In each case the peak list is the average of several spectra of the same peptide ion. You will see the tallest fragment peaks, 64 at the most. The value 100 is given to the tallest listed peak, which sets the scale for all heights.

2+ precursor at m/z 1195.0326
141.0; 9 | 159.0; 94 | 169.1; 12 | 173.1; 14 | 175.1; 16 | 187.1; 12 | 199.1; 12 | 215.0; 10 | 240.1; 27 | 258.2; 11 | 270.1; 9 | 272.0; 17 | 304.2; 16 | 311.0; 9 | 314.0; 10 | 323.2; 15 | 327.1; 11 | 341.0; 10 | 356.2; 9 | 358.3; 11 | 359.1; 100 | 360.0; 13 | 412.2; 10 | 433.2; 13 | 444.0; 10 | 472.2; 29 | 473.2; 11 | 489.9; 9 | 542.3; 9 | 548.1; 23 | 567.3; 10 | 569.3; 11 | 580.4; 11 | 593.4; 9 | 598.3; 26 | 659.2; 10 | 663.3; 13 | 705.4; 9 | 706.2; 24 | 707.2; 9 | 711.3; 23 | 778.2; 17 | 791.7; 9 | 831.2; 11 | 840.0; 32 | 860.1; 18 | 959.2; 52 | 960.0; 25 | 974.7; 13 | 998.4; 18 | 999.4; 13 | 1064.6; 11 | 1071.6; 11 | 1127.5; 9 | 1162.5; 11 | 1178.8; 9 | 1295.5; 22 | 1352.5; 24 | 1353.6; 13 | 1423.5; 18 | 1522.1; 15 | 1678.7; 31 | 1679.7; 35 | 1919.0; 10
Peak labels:
y1 175.1
y2 304.2
y3 433.2
y4 548.1
y5 663.3
y6 778.2
y8 998.4
y9 1127.5
y11 1295.5
y12 1352.5
y13 1423.5
y16 1678.7
y16²⁺ 840.0
y19²⁺ 959.2
b2 173.1
b3 359.1
b4 472.2
b5 569.3
b7 711.3
imm. W 159.0
b3 M+1 360.0
b4 M+1 473.2
y8 M+1 999.4
y12 M+1 1353.6
y16 M+1 1679.7
Peptide matches:
- TAWIPAAPASAGPAEGYDDDEER [99%]
PTMs: none
Molecular formula: C103H149N27O39
Order not fixed by the main ion series: T1-A2, P8-S10, P13-A14, G16-Y17

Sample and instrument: Sample source (organism): Zea mays. Fragmented using HCD. Fragment m/z values are accurate only to about 0.5.